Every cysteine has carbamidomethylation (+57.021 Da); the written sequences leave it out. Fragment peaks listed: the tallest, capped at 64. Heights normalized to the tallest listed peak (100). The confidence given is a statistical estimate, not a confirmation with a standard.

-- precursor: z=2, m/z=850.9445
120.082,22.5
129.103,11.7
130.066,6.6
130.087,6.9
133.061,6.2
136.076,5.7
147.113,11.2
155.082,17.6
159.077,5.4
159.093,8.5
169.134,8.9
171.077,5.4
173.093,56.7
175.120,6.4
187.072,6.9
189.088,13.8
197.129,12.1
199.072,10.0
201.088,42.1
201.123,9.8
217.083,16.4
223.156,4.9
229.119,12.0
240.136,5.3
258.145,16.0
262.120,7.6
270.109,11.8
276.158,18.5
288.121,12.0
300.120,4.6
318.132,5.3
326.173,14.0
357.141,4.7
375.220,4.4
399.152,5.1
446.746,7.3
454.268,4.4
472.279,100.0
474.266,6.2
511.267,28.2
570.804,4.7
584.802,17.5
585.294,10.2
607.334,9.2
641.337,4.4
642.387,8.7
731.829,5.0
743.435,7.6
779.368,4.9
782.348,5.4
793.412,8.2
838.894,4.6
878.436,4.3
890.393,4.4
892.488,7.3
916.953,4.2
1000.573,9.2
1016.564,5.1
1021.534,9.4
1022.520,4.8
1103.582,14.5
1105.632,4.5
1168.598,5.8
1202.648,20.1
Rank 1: RAEHIWVEFLSSLN - confident
Formula: C78H117N21O22
Cleavages seen: 7 of 13
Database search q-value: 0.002
Precursor neutral mass: 1699.874 Da
Stretches of unproven order: R1-I5, S11-L13
Ion assignments: 133.061 [y1], 607.334 [b5], 793.412 [b6], 892.488 [b7], 446.746 [b7++], 1021.534 [b8], 511.267 [b8++], 1168.598 [b9], 584.802 [b9++], 641.337 [b10++], 229.119 [y2-NH3], 120.082 [F immonium], 159.093 [W immonium]

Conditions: Taxon: Arabidopsis thaliana. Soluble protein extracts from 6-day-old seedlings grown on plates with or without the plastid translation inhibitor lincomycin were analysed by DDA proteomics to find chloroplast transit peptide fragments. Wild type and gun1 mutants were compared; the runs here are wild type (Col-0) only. The protein sample was treated with trypsin for digestion. The data come from Q Exactive.